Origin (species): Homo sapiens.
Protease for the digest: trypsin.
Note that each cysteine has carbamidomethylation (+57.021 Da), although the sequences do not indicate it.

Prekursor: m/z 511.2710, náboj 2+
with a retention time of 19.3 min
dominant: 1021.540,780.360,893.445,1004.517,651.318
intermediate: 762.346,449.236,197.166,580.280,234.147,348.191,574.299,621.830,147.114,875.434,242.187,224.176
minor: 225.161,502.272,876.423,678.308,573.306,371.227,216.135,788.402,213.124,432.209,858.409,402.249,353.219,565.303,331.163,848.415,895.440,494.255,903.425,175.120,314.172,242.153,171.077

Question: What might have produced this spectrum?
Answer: KLEAMTNSK (99%)

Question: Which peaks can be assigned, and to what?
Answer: 147.114 [y1] | 234.147 [y2] | 348.191 [y3] | 449.236 [y4] | 580.280 [y5] | 651.318 [y6] | 780.360 [y7] | 893.445 [y8] | 242.187 [b2] | 371.227 [b3] | 573.306 [b5] | 788.402 [b7] | 875.434 [b8] | 216.135 [y2-18] | 331.163 [y3-17] | 432.209 [y4-17] | 762.346 [y7-18] | 876.423 [y8-17] | 224.176 [b2-18] | 225.161 [b2-17] | 353.219 [b3-18] | 213.124 [b4-17^2+] | 858.409 [b8-17] | 502.272 [precursor-18^2+] | 1021.540 [precursor] | 314.172 [int(LEA)]

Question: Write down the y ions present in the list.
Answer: y1, y2, y3, y4, y5, y6, y7 and y8.